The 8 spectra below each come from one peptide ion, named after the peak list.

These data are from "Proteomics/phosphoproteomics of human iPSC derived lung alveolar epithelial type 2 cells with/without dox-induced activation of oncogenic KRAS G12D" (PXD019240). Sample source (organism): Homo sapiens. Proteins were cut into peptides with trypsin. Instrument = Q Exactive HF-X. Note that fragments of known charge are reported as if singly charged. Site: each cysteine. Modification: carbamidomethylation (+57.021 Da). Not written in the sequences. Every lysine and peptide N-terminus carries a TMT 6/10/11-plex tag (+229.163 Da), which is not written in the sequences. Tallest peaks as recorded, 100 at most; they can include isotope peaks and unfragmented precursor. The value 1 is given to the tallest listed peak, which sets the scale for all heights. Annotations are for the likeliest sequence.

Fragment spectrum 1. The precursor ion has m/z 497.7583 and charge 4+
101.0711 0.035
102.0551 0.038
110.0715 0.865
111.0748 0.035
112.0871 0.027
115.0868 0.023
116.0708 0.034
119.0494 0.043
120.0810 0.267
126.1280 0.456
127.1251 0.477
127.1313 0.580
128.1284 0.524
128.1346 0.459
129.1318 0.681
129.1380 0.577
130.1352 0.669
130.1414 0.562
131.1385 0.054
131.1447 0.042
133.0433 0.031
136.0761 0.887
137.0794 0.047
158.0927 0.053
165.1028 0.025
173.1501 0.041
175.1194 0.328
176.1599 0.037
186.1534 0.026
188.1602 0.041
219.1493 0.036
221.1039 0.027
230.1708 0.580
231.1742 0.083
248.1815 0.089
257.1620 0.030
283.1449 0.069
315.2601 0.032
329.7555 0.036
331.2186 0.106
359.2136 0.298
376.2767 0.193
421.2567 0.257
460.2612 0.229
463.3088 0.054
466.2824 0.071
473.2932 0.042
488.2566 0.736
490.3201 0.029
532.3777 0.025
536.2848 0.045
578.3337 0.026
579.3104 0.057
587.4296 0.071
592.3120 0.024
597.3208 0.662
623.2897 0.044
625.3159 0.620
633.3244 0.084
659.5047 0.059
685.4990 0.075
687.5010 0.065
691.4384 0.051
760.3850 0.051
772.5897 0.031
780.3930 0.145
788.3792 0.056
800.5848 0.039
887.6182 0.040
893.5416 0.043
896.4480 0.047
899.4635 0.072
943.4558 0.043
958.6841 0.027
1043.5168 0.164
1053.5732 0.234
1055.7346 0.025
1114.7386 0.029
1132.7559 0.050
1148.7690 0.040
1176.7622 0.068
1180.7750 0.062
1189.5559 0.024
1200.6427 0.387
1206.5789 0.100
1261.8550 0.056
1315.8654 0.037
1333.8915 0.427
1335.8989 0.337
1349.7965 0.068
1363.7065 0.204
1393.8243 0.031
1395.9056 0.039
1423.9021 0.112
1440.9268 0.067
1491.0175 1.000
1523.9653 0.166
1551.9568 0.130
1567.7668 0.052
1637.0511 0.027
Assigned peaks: [(102.0551, "immonium E"), (110.0715, "immonium H"), (111.0748, "immonium H M+1"), (112.0871, "immonium R-NH3"), (120.0810, "immonium F"), (126.1280, "tag reporter"), (127.1251, "tag reporter"), (127.1313, "tag reporter"), (128.1284, "tag reporter"), (128.1346, "tag reporter"), (129.1318, "tag reporter"), (129.1380, "tag reporter"), (130.1352, "tag reporter"), (130.1414, "tag reporter"), (131.1385, "tag reporter"), (131.1447, "tag reporter"), (133.0433, "immonium C(cam)"), (136.0761, "immonium Y"), (137.0794, "immonium Y M+1"), (158.0927, "y1-NH3"), (175.1194, "y1"), (230.1708, "tag ion"), (231.1742, "tag ion M+1"), (257.1620, "y2-NH3"), (331.2186, "a1"), (359.2136, "b1"), (421.2567, "y3"), (460.2612, "a2"), (473.2932, "internal KD"), (488.2566, "b2"), (536.2848, "y4"), (592.3120, "y7-NH3++"), (597.3208, "a3"), (625.3159, "b3"), (633.3244, "internal CKD"), (760.3850, "a4"), (780.3930, "internal FCKD"), (788.3792, "b4"), (893.5416, "y5"), (1053.5732, "y6"), (1200.6427, "y7"), (1363.7065, "y8"), (1567.7668, "b8")]
Leading candidate: EEHYFCKDFVR (high)
Calculated monoisotopic mass: 1987.0028 Da; Error: +0.7 ppm; Cleavages seen: 9 of 10; Protein match: ADP-ribose glycohydrolase MACROD1 (MACROD1, Q9BQ69)

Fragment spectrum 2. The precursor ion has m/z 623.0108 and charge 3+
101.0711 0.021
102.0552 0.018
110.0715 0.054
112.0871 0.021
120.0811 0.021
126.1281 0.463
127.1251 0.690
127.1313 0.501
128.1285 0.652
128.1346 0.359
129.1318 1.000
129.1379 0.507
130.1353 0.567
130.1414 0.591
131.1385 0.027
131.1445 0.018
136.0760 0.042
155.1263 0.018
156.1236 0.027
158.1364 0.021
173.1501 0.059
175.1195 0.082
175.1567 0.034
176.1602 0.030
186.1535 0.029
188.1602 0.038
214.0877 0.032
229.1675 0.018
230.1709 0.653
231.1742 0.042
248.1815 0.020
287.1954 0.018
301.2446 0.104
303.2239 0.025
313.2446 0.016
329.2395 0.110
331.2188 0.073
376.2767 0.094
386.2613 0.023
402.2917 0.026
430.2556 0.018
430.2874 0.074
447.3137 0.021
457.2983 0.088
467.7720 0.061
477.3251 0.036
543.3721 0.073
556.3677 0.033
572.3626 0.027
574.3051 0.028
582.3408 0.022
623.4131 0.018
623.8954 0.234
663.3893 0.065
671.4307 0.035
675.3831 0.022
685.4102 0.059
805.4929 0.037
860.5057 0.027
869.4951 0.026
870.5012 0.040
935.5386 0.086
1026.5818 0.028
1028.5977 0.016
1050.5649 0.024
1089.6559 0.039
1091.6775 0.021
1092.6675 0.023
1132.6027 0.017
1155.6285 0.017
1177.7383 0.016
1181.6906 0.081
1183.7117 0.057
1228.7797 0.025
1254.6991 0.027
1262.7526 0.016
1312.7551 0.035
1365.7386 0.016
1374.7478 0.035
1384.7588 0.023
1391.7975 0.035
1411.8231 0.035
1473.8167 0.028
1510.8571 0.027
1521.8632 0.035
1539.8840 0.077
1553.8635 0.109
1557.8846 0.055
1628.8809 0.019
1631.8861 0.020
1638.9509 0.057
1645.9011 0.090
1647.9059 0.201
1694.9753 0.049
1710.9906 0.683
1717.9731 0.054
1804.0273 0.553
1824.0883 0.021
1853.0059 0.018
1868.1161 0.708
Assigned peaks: [(101.0711, "immonium Q"), (102.0552, "immonium E"), (112.0871, "immonium R-NH3"), (126.1281, "tag reporter"), (127.1251, "tag reporter"), (127.1313, "tag reporter"), (128.1285, "tag reporter"), (128.1346, "tag reporter"), (129.1318, "tag reporter"), (129.1379, "tag reporter"), (130.1353, "tag reporter"), (130.1414, "tag reporter"), (131.1385, "tag reporter"), (131.1445, "tag reporter"), (175.1195, "y1"), (230.1709, "tag ion"), (231.1742, "tag ion M+1"), (303.2239, "a1"), (331.2188, "b1"), (402.2917, "a2"), (430.2874, "b2"), (467.7720, "y5++"), (543.3721, "b3"), (671.4307, "b4"), (675.3831, "y3-NH3"), (805.4929, "y4"), (869.4951, "b6-CH4SO"), (1132.6027, "y7-CH4SO")]
Leading candidate: TVLQM[+15.9949]DELKCR (fairly high)
Calculated monoisotopic mass: 1866.0109 Da; Error: -0.2 ppm; Cleavages seen: 7 of 10; Protein match: Exosome RNA helicase MTR4 (MTREX, P42285)

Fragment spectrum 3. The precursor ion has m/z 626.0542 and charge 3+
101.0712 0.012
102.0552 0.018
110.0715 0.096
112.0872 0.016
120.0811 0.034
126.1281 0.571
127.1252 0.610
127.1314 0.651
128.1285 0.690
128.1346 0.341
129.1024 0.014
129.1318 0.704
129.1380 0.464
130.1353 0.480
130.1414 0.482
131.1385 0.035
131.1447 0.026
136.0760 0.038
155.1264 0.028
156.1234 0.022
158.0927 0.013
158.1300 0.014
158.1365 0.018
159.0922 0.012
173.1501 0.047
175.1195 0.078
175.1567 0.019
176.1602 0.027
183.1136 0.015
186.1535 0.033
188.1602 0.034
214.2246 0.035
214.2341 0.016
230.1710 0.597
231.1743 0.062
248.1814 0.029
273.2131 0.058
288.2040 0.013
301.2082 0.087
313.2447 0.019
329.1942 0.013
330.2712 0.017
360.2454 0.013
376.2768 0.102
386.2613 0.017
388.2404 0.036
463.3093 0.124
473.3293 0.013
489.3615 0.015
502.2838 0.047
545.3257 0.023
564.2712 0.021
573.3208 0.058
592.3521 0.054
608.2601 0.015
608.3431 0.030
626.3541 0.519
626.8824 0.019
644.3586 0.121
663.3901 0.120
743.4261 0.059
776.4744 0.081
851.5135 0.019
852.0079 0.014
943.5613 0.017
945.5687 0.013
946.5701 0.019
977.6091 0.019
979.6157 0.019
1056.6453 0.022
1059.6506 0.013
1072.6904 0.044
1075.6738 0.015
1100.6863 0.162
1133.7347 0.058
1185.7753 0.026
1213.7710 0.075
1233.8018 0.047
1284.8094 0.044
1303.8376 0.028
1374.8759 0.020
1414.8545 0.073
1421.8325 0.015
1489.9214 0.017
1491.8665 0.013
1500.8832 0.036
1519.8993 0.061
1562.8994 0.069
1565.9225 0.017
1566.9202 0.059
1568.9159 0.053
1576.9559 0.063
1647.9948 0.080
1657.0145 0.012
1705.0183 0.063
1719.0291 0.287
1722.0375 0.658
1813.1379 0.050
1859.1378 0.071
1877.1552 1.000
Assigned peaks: [(102.0552, "immonium E"), (126.1281, "tag reporter"), (127.1252, "tag reporter"), (127.1314, "tag reporter"), (128.1285, "tag reporter"), (128.1346, "tag reporter"), (129.1318, "tag reporter"), (129.1380, "tag reporter"), (130.1353, "tag reporter"), (130.1414, "tag reporter"), (131.1385, "tag reporter"), (131.1447, "tag reporter"), (230.1710, "tag ion"), (231.1743, "tag ion M+1"), (273.2131, "a1"), (301.2082, "b1"), (360.2454, "a2"), (376.2768, "y1"), (388.2404, "b2"), (463.3093, "y2"), (502.2838, "b3"), (545.3257, "a4"), (573.3208, "b4"), (592.3521, "y3"), (644.3586, "b5"), (663.3901, "y4"), (743.4261, "b6"), (776.4744, "y5"), (1072.6904, "a7"), (1100.6863, "b7"), (1133.7347, "y6"), (1185.7753, "a8"), (1213.7710, "b8"), (1284.8094, "b9"), (1303.8376, "y8"), (1374.8759, "y9"), (1500.8832, "b11")]
Leading candidate: ASNAAVKLAESK (high)
Calculated monoisotopic mass: 1875.1398 Da; Error: +0.5 ppm; Cleavages seen: 11 of 11; Protein match: Protein SCAF11 (SCAF11, Q99590)

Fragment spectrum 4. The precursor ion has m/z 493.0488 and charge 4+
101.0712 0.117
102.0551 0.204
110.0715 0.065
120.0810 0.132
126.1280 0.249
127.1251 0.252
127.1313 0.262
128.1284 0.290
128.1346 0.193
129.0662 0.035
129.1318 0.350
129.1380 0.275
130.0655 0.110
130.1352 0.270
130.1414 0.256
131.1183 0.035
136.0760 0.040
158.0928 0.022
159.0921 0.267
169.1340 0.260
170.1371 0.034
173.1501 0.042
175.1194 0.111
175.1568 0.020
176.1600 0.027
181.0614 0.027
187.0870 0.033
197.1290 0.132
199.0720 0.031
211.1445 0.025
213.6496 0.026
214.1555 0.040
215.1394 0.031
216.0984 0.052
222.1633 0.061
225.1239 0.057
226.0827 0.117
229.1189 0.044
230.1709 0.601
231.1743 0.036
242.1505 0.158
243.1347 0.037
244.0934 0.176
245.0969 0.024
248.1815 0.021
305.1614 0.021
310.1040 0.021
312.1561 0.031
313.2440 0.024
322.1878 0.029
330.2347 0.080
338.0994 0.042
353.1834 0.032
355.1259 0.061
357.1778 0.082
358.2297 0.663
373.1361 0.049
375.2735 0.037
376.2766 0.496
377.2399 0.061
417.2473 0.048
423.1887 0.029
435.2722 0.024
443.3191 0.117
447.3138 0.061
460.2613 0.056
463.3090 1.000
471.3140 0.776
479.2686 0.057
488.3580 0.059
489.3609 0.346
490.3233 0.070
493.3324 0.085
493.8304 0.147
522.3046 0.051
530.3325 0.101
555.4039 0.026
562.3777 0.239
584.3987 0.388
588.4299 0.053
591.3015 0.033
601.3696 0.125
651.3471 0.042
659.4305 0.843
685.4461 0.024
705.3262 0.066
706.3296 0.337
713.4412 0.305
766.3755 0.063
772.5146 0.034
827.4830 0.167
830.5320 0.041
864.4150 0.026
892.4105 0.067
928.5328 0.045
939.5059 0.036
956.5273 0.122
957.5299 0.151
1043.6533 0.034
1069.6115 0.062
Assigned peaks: [(101.0712, "immonium Q"), (102.0551, "immonium E"), (126.1280, "tag reporter"), (127.1251, "tag reporter"), (127.1313, "tag reporter"), (128.1284, "tag reporter"), (128.1346, "tag reporter"), (129.1318, "tag reporter"), (129.1380, "tag reporter"), (130.1352, "tag reporter"), (130.1414, "tag reporter"), (169.1340, "internal PV-CO"), (170.1371, "internal PV-CO M+1"), (197.1290, "internal PV"), (211.1445, "internal IP"), (214.1555, "internal LQ-CO"), (215.1394, "internal LE-CO"), (216.0984, "internal EN-CO"), (225.1239, "internal LE-H2O"), (226.0827, "internal EN-H2O"), (230.1709, "tag ion"), (231.1743, "tag ion M+1"), (242.1505, "internal LQ"), (243.1347, "internal LE"), (244.0934, "internal EN"), (245.0969, "internal EN M+1"), (330.2347, "a1"), (355.1259, "internal ENE-H2O"), (357.1778, "internal LEN"), (358.2297, "b1"), (373.1361, "internal ENE"), (376.2766, "y1"), (443.3191, "a2"), (463.3090, "y2"), (471.3140, "b2"), (562.3777, "y3"), (584.3987, "b3"), (659.4305, "y4"), (685.4461, "a4"), (713.4412, "b4"), (772.5146, "y5"), (827.4830, "b5"), (928.5328, "a6"), (939.5059, "b6-NH3"), (956.5273, "b6"), (1069.6115, "b7")]
Leading candidate: QILENELQIPVSK (high)
Calculated monoisotopic mass: 1968.1661 Da; Error: -0.0 ppm; Cleavages seen: 12 of 12; Protein match: FAS-associated factor 1 (FAF1, Q9UNN5)

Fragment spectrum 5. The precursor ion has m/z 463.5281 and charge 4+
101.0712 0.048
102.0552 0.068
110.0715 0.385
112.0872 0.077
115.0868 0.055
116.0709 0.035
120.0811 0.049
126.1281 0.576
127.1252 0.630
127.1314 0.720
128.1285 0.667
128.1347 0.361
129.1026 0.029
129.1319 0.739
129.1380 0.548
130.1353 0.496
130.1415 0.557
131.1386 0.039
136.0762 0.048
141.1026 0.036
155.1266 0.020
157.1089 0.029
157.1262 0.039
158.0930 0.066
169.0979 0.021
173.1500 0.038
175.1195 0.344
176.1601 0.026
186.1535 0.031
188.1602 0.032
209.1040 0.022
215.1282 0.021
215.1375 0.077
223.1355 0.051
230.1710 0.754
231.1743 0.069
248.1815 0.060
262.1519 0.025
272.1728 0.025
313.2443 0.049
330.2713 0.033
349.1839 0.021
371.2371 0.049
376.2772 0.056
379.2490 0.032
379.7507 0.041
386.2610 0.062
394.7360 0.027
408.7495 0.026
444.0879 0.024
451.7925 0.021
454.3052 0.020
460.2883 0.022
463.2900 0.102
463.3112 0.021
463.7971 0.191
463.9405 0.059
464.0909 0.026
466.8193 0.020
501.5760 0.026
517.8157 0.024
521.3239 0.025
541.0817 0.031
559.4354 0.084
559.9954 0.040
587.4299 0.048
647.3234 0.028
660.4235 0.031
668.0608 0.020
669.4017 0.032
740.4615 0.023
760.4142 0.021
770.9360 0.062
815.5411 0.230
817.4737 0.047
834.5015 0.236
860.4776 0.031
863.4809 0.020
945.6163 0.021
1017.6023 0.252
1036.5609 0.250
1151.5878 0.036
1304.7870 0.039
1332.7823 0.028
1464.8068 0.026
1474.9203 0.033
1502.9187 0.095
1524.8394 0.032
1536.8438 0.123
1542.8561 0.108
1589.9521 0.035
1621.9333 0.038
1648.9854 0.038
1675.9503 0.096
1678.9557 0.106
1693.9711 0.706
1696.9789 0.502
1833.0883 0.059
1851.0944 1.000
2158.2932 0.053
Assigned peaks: [(101.0712, "immonium Q"), (112.0872, "immonium R-NH3"), (126.1281, "tag reporter"), (127.1252, "tag reporter"), (127.1314, "tag reporter"), (128.1285, "tag reporter"), (128.1347, "tag reporter"), (129.1319, "tag reporter"), (129.1380, "tag reporter"), (130.1353, "tag reporter"), (130.1415, "tag reporter"), (131.1386, "tag reporter"), (157.1089, "y1-H2O"), (158.0930, "y1-NH3"), (175.1195, "y1"), (230.1710, "tag ion"), (231.1743, "tag ion M+1"), (262.1519, "y2"), (349.1839, "y3"), (408.7495, "y5-H2O++"), (451.7925, "b4++"), (559.4354, "a1"), (587.4299, "b1"), (815.5411, "b3"), (817.4737, "y5-NH3"), (834.5015, "y5"), (1017.6023, "b5"), (1036.5609, "y7"), (1151.5878, "y8"), (1474.9203, "a7"), (1502.9187, "b7"), (1589.9521, "b8"), (1851.0944, "p")]
Leading candidate: KLDSDQKSSR (high)
Calculated monoisotopic mass: 1850.0830 Da; Error: +0.2 ppm; Cleavages seen: 8 of 9; Protein match: Zinc finger protein 346 (ZNF346, Q9UL40)

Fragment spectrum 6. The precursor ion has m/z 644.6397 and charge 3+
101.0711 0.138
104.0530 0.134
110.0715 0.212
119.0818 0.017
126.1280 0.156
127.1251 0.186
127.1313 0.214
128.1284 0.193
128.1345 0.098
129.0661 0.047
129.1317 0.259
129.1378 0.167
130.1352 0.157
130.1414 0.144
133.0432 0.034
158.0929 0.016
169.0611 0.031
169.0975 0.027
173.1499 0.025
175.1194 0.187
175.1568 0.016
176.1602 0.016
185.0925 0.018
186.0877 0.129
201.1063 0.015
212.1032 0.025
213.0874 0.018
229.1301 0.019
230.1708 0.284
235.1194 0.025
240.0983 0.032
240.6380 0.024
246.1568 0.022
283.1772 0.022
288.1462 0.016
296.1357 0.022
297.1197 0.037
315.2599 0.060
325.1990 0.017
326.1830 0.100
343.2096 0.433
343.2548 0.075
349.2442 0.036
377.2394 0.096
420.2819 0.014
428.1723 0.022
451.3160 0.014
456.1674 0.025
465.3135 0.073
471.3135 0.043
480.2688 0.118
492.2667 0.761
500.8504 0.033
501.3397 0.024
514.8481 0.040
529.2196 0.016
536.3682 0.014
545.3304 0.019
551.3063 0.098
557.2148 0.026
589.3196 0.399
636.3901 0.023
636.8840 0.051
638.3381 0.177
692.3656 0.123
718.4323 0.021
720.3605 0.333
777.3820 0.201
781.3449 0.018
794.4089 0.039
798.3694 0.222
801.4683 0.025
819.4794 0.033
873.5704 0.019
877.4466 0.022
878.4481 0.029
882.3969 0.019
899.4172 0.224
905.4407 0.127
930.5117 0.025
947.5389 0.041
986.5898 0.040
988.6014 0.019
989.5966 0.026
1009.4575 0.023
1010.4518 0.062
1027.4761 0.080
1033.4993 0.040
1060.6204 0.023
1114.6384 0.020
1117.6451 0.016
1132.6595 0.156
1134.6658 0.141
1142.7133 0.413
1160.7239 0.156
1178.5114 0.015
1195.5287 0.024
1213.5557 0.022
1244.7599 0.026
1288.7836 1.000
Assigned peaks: [(101.0711, "immonium Q"), (104.0530, "immonium M"), (110.0715, "immonium H"), (126.1280, "tag reporter"), (127.1251, "tag reporter"), (127.1313, "tag reporter"), (128.1284, "tag reporter"), (128.1345, "tag reporter"), (129.1317, "tag reporter"), (129.1378, "tag reporter"), (130.1352, "tag reporter"), (130.1414, "tag reporter"), (133.0432, "immonium C(cam)"), (158.0929, "y1-NH3"), (169.0975, "internal PA"), (175.1194, "y1"), (185.0925, "internal DP-CO"), (186.0877, "internal GQ"), (213.0874, "internal DP"), (229.1301, "y2-NH3"), (230.1708, "tag ion"), (235.1194, "internal HP"), (240.6380, "y4++"), (246.1568, "y2"), (296.1357, "internal SAH"), (325.1990, "y3-H2O"), (326.1830, "y3-NH3"), (343.2096, "y3"), (349.2442, "a1"), (377.2394, "b1"), (456.1674, "internal CSAH"), (480.2688, "y4"), (492.2667, "b2"), (551.3063, "y5"), (589.3196, "b3"), (638.3381, "y6"), (692.3656, "a4"), (720.3605, "b4"), (777.3820, "b5"), (781.3449, "y7-NH3"), (798.3694, "y7"), (877.4466, "a6"), (882.3969, "y8-NH3"), (899.4172, "y8"), (905.4407, "b6"), (1009.4575, "y9-H2O"), (1010.4518, "y9-NH3"), (1027.4761, "y9"), (1033.4993, "b7"), (1195.5287, "y11-NH3")]
Leading candidate: FDPMGQQTCSAHPAR (high)
Calculated monoisotopic mass: 1930.8981 Da; Error: -0.4 ppm; Cleavages seen: 14 of 14; Protein match: H/ACA ribonucleoprotein complex subunit 3 (NOP10, Q9NPE3)

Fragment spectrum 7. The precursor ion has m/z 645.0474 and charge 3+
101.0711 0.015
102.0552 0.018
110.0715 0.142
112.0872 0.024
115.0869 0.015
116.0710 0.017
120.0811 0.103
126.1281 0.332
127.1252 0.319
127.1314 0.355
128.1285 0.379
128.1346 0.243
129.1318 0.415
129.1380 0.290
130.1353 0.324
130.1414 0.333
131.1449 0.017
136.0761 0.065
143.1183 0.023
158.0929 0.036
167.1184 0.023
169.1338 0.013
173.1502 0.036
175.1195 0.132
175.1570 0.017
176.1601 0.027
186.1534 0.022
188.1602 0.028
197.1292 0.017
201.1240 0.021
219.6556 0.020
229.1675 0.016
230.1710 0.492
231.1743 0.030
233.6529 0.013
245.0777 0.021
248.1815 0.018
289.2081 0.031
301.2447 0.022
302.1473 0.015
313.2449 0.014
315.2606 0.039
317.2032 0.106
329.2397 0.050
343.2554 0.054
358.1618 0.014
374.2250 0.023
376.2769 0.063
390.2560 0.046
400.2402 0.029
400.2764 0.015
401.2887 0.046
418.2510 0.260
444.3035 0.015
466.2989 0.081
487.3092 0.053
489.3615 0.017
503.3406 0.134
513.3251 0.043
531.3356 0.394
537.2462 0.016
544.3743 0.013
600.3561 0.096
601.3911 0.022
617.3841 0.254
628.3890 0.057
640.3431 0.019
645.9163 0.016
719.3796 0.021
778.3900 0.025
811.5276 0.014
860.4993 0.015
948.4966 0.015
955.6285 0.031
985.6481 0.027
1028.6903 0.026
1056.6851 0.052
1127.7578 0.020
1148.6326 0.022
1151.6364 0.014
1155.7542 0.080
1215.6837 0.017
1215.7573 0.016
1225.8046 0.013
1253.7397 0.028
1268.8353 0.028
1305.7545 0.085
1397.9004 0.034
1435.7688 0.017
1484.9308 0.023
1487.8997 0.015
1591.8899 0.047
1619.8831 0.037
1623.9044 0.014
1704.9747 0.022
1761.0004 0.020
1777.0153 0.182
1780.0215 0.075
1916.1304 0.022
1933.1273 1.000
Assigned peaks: [(101.0711, "immonium Q"), (112.0872, "immonium R-NH3"), (126.1281, "tag reporter"), (127.1252, "tag reporter"), (127.1314, "tag reporter"), (128.1285, "tag reporter"), (128.1346, "tag reporter"), (129.1318, "tag reporter"), (129.1380, "tag reporter"), (130.1353, "tag reporter"), (130.1414, "tag reporter"), (131.1449, "tag reporter"), (158.0929, "y1-NH3"), (175.1195, "y1"), (230.1710, "tag ion"), (231.1743, "tag ion M+1"), (302.1473, "y3-NH3"), (315.2606, "a1"), (343.2554, "b1"), (400.2764, "b2"), (537.2462, "y5"), (628.3890, "b4"), (778.3900, "y7"), (948.4966, "y9"), (985.6481, "b5"), (1028.6903, "a6"), (1056.6851, "b6"), (1127.7578, "a7"), (1155.7542, "b7"), (1268.8353, "b8"), (1305.7545, "y10"), (1933.1273, "p")]
Leading candidate: LGLDKAVLQSMSGR (fairly high)
Calculated monoisotopic mass: 1932.1232 Da; Error: -1.5 ppm; Cleavages seen: 9 of 13

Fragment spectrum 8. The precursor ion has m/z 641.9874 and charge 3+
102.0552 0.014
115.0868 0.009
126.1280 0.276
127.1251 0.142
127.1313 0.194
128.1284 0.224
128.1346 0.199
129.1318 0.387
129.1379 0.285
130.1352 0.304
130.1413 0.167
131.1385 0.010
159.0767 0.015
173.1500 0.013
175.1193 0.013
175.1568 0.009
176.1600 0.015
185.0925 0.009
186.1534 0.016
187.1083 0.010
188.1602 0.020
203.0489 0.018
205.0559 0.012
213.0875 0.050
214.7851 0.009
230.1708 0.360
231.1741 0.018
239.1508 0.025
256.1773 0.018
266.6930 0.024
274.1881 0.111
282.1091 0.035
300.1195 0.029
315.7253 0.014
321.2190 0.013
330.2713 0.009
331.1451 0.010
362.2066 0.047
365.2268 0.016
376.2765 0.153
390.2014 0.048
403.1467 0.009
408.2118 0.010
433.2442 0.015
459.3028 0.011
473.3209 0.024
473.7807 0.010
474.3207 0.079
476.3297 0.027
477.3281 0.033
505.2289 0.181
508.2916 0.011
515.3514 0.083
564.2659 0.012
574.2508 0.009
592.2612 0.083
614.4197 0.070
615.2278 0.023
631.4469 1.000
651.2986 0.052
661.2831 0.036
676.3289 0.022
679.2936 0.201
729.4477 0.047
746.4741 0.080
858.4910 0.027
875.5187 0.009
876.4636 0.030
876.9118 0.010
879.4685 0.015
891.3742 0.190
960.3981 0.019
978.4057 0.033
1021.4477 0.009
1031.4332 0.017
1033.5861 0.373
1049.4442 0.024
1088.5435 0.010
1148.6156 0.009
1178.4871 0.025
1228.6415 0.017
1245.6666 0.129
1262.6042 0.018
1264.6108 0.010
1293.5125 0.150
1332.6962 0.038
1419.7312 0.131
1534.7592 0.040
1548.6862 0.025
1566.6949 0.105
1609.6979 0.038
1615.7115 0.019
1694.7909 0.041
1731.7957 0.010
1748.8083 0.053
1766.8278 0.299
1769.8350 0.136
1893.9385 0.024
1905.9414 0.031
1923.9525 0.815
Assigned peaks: [(102.0552, "immonium E"), (126.1280, "tag reporter"), (127.1251, "tag reporter"), (127.1313, "tag reporter"), (128.1284, "tag reporter"), (128.1346, "tag reporter"), (129.1318, "tag reporter"), (129.1379, "tag reporter"), (130.1352, "tag reporter"), (130.1413, "tag reporter"), (131.1385, "tag reporter"), (159.0767, "internal SA"), (185.0925, "internal SP"), (213.0875, "internal PD"), (230.1708, "tag ion"), (231.1741, "tag ion M+1"), (256.1773, "internal VR"), (266.6930, "y2++"), (282.1091, "internal SPD-H2O"), (300.1195, "internal SPD"), (362.2066, "a1"), (365.2268, "y4-NH3++"), (376.2765, "y1"), (390.2014, "b1"), (403.1467, "internal DSAE"), (473.7807, "y6++"), (505.2289, "b2"), (508.2916, "y7-H2O++"), (515.3514, "y2-NH3"), (564.2659, "a3"), (574.2508, "b3-H2O"), (592.2612, "b3"), (614.4197, "y3-NH3"), (615.2278, "internal PDSAED"), (631.4469, "y3"), (651.2986, "a4"), (661.2831, "b4-H2O"), (679.2936, "b4"), (729.4477, "y4-NH3"), (746.4741, "y4"), (858.4910, "y5-NH3"), (875.5187, "y5"), (891.3742, "b6"), (960.3981, "b7-H2O"), (978.4057, "b7"), (1021.4477, "a8"), (1031.4332, "b8-H2O"), (1033.5861, "y7"), (1049.4442, "b8"), (1148.6156, "y8"), (1178.4871, "b9"), (1228.6415, "y9-NH3"), (1245.6666, "y9"), (1293.5125, "b10"), (1332.6962, "y10"), (1419.7312, "y11"), (1534.7592, "y12"), (1548.6862, "b12"), (1923.9525, "p")]
Leading candidate: CDSSPDSAEDVRK (high)
Calculated monoisotopic mass: 1922.9410 Da; Error: -0.3 ppm; Cleavages seen: 12 of 12